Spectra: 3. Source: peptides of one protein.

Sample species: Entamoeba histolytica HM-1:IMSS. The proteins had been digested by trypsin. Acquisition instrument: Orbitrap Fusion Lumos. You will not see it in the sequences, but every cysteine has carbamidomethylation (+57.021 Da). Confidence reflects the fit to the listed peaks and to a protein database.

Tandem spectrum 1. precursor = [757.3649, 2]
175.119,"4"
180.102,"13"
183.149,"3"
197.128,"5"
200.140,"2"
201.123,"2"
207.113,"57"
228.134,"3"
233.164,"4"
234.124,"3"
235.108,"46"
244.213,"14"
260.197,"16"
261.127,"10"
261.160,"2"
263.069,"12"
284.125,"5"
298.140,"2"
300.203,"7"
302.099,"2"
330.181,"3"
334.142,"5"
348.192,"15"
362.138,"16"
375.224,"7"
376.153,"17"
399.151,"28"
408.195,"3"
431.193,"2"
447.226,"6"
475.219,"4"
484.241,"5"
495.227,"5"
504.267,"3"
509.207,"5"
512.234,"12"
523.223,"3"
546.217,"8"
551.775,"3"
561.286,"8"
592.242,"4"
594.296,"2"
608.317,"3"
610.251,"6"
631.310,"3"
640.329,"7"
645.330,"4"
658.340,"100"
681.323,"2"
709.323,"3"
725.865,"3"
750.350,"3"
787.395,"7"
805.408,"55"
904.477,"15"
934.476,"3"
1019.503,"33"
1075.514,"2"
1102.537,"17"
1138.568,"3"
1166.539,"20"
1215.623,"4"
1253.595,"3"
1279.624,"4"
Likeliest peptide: SFIM[Oxidation]DVFPGEDIK
Certainty: confident, 99%
Peak annotations: 207.113 a2, 233.164 internal-FI-CO, 235.108 b2, 260.197 y2, 261.127 internal-IM[Oxidation], 261.160 internal-FI, 263.069 internal-M[Oxidation]D, 284.125 internal-PGE, 302.099 internal-GED, 330.181 b3-H2O, 348.192 b3, 362.138 internal-M[Oxidation]DV, 375.224 y3, 376.153 internal-IM[Oxidation]D, 399.151 internal-PGED, 408.195 internal-FIM[Oxidation], 431.193 internal-FPGE, 475.219 internal-IM[Oxidation]DV, 495.227 b4, 504.267 y4, 509.207 internal-M[Oxidation]DVF, 512.234 internal-PGEDI, 523.223 internal-FIM[Oxidation]D, 561.286 y5, 592.242 b5-H2O, 610.251 b5, 631.310 y11-H2O++, 640.329 y6-H2O, 658.340 y6, 681.323 a6, 709.323 b6, 787.395 y7-H2O, 805.408 y7, 904.477 y8, 1019.503 y9, 1075.514 b10-CH4SO, 1102.537 y10-CH4SO, 1166.539 y10, 1215.623 y11-CH4SO, 1279.624 y11

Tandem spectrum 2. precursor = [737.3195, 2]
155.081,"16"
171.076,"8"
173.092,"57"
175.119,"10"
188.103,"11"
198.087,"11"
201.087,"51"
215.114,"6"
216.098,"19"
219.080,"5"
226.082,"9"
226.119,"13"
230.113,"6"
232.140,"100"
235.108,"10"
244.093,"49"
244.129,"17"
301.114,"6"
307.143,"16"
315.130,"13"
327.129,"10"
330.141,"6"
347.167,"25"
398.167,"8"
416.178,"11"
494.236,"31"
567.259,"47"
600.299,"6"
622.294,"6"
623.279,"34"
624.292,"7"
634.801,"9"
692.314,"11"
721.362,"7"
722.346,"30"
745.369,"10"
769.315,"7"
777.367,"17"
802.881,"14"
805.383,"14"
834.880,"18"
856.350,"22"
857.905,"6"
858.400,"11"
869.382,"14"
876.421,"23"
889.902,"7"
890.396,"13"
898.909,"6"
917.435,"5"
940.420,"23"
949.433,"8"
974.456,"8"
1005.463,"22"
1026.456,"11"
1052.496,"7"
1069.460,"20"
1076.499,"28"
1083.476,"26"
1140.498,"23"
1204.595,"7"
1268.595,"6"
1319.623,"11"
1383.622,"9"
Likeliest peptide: GADFGGLSSDPYCK
Certainty: confident, 99%
Peak annotations: 216.098 a3, 226.082 b3-H2O, 244.093 b3, 307.143 y2, 567.259 y4, 769.315 y6, 856.350 y7, 1026.456 y9, 1083.476 y10
Likely also present: AENTQDGIDKAEAM[Oxidation]VEFNGR/3 at m/z 737.67, with 175.119 y1, 201.087 b2, 232.140 y2, 315.130 b3, 416.178 b4, 622.294 y5, 721.362 y6

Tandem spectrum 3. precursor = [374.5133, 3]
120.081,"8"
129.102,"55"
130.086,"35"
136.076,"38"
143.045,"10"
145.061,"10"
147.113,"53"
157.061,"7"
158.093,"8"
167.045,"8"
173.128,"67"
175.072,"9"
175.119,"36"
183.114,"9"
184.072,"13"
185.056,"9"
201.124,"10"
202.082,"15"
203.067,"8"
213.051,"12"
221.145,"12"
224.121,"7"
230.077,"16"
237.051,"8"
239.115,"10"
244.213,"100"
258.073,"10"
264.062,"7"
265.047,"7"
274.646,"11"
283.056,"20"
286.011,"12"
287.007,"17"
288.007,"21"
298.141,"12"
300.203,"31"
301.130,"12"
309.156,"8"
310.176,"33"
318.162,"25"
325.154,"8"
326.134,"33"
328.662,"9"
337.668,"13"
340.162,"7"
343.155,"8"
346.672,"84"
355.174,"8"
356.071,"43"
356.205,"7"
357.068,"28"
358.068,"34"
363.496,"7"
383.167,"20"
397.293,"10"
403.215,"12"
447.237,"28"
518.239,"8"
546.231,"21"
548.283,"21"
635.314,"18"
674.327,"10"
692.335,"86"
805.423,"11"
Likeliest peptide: NDSLGSTHYK
Certainty: confident, 99%
Peak annotations: 129.102 y1-H2O, 130.086 y1-NH3, 136.076 immonium Y, 145.061 internal-GS, 147.113 y1, 173.128 internal-SL-CO, 175.072 internal-DS-CO, 183.114 internal-SL-H2O, 185.056 internal-DS-H2O, 201.124 internal-SL, 202.082 a2, 203.067 internal-DS, 213.051 b2-NH3, 224.121 y3++, 230.077 b2, 239.115 internal-TH, 274.646 y4++, 301.130 internal-HY, 309.156 y5-H2O++, 310.176 y2, 318.162 y5++, 337.668 y6-H2O++, 346.672 y6++, 383.167 internal-GSTH, 403.215 y7++, 447.237 y3, 548.283 y4, 635.314 y5, 674.327 y6-H2O, 692.335 y6, 805.423 y7

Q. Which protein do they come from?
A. C2 domain containing protein (EHI_069320, C4LWM0).

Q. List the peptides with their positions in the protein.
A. GADFGGLSSDPYCK (15-28), SFIMDVFPGEDIK (52-64), NDSLGSTHYK (76-85).

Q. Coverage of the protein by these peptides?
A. Out of 188 residues, 37; that is 20%.